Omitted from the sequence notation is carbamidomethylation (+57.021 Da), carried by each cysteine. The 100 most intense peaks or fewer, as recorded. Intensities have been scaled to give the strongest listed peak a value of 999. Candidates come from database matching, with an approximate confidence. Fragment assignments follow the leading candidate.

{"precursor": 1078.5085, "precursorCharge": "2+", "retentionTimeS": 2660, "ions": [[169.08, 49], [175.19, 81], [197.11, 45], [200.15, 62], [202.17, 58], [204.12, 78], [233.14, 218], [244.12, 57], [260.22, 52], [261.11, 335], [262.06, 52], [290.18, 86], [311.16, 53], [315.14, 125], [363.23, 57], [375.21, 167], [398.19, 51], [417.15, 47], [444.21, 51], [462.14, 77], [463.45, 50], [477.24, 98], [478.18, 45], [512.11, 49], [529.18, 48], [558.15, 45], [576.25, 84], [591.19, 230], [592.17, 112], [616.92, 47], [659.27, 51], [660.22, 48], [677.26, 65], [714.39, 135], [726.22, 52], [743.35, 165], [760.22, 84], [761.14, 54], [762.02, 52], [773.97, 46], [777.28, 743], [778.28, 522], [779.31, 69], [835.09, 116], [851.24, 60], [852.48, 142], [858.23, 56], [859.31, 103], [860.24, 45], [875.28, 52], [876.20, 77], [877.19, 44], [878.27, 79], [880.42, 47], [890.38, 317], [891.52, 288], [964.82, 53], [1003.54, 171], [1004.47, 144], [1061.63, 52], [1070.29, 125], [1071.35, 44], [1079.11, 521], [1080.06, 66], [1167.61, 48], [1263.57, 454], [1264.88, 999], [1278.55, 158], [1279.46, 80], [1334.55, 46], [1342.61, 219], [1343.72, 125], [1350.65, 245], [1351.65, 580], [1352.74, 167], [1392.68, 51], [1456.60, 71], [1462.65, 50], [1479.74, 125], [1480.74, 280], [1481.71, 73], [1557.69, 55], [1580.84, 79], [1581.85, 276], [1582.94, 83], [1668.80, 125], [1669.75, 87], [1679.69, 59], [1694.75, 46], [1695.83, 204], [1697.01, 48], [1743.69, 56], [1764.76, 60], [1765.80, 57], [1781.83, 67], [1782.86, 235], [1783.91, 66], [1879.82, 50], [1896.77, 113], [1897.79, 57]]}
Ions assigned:
y1 +R	175.19
y3 +ST	363.23
y4 +N	477.24
y5 +N	591.19
y6 +W	777.28
y7 +I	890.38
y8 +L	1003.54
y10 +PY	1263.57
y11 +S	1350.65
y12 +E	1479.74
y13 +T	1580.84
y14 +N	1694.75
y15 +S	1781.83
b2 +M[+15.9949]L	261.11
b3 +N	375.21
b4 +S	462.14
b5 +N	576.25
b6 +T	677.26
b14	1679.69
y6-NH3	760.22
y12-NH3	1462.65
y15-NH3	1764.76
b4-H2O	444.21
b5-H2O	558.15
b6-H2O	659.27
b8-H2O	875.28
b8-NH3	876.20
a2	233.14
a12	1351.65
p-NH3 2+	1070.29
y5 isotope	592.17
b8-NH3 isotope	877.19
Possible peptides:
* M[+15.9949]LNSNTESPYLIWNNSTR, very strong, 99%
Explained intensity: 39%
Bonds covered: 14 of 17
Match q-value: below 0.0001
Stretches of unproven order: M1-L2, P9-Y10, S16-T17

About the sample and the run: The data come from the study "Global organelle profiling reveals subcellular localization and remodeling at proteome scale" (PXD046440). Species in the dataset: Homo sapiens and Human coronavirus OC43. The sample: strain: HEK293; material: cells. The proteins had been digested by trypsin. MS/MS on Orbitrap Fusion Lumos, fragmentation by HCD. MS2 resolution: low (0.5 m/z tolerance).